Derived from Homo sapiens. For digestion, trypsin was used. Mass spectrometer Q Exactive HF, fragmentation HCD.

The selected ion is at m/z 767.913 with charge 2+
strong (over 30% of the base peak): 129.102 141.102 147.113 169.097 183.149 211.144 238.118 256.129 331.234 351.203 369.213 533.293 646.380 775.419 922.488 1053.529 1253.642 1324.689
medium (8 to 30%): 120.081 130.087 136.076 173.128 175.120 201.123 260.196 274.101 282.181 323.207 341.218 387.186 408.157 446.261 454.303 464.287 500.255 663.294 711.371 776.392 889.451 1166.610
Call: LPASLMFEISDALK [99%]
PTMs: none
Elemental formula: C70H115N15O21S
Taxon: Homo sapiens
Precursor neutral mass: 1533.811 Da
Residues the ladder does not order: none
Peak annotations: 120.08 [F immonium]; 129.10 [y1-H2O]; 130.09 [y1-NH3]; 141.10 [internal-PA-CO]; 147.11 [y1]; 169.10 [internal-PA]; 173.13 [internal-SL-CO]; 183.15 [a2]; 201.12 [internal-SL]; 211.14 [b2]; 238.12 [internal-PAS-H2O]; 256.13 [internal-PAS]; 260.20 [y2]; 274.10 [internal-SDA]; 282.18 [b3]; 331.23 [y3]; 341.22 [a4]; 351.20 [b4-H2O]; 369.21 [b4]; 387.19 [internal-ISDA]; 408.16 [internal-MFE]; 446.26 [y4]; 464.29 [b5-H2O]; 500.26 [internal-PASLM]; 533.29 [y5]; 646.38 [y6]; 711.37 [y13^2+]; 775.42 [y7]; 889.45 [b8]; 922.49 [y8]; 1053.53 [y9]; 1166.61 [y10]; 1253.64 [y11]; 1324.69 [y12]